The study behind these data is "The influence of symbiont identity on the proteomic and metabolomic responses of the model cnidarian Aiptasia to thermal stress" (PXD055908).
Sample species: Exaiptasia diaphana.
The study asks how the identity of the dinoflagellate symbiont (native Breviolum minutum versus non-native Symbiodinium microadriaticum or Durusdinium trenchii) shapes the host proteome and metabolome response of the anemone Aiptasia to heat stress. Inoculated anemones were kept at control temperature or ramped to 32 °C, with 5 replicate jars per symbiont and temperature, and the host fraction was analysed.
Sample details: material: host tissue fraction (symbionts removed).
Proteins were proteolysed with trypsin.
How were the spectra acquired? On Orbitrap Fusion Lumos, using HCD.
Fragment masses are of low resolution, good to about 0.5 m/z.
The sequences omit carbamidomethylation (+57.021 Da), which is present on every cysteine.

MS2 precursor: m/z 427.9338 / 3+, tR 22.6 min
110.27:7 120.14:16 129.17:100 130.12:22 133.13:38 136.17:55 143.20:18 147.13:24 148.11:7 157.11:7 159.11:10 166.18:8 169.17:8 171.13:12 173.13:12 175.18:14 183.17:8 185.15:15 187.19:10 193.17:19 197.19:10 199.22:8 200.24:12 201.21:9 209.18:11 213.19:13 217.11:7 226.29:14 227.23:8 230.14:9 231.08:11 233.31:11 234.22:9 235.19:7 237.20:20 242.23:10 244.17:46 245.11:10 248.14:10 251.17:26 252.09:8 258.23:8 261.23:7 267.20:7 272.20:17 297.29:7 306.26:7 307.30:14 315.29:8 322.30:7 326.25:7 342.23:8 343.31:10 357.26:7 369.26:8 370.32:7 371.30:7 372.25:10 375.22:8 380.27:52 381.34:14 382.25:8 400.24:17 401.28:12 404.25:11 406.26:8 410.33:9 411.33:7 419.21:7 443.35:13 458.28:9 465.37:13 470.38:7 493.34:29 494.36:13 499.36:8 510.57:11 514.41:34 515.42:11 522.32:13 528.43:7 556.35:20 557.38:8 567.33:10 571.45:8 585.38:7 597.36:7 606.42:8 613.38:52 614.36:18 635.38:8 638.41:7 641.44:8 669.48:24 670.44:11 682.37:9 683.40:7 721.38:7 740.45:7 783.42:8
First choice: KADLAGLVAAKPK 0.99
Elemental formula: C58H104N16O16; Calculated monoisotopic mass: 1280.7816 Da; Explained intensity: 31%; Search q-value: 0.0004; Protein match: Uncharacterized protein (A0A913XSL4); Organism: Exaiptasia diaphana; Neutral mass: 1280.780 Da; Residues the ladder does not order: K1-A2, L4-A5
Annotation: 129.17 = y1-H2O, 147.13 = y1, 183.17 = b2-NH3, 200.24 = b2, 244.17 = y2, 307.30 = y6^2+, 315.29 = b3, 372.25 = y3, 443.35 = y4, 499.36 = b5, 514.41 = y5, 515.42 = y5 iso1, 556.35 = b6, 557.38 = b6 iso1, 613.38 = y6, 614.36 = y6 iso1, 669.48 = b7, 670.44 = b7 iso1